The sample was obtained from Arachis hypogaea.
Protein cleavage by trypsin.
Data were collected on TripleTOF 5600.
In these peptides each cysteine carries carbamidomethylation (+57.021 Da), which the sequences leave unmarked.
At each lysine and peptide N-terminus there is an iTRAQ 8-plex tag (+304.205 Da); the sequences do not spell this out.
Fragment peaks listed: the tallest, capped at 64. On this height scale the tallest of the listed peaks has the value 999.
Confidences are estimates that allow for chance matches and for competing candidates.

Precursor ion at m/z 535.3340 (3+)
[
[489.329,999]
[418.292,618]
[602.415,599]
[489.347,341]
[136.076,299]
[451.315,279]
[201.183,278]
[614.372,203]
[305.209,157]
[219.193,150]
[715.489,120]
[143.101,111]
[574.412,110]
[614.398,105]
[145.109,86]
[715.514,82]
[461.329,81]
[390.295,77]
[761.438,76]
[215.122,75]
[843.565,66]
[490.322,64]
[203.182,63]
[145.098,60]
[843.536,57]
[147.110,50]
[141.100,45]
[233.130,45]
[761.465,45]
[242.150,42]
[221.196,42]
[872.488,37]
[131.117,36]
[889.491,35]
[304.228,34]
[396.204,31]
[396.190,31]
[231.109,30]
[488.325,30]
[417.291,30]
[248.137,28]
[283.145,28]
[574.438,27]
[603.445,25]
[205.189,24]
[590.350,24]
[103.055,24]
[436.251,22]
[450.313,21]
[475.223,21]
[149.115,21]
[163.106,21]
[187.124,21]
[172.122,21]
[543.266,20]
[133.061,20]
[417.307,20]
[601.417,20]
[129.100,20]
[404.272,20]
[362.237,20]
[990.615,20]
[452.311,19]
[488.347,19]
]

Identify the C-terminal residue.
K, lysine.

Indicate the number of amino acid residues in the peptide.
8 amino acid residues.

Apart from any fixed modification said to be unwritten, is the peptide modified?
No, there is none to report.

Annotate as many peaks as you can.
451.32 → y1 +K
614.37 → y2 +Y
761.44 → y3 +F
889.49 → y4 +Q
418.29 → b1 +L
489.33 → b2 +A
602.42 → b3 +I
715.51 → b4 +L
843.57 → b5 +Q
990.62 → b6 +F
872.49 → y4-17
390.30 → a1
461.33 → a2
574.41 → a3
136.08 → imm Y
305.21 → whole tag

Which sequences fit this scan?
- LAILQFYK (very strong)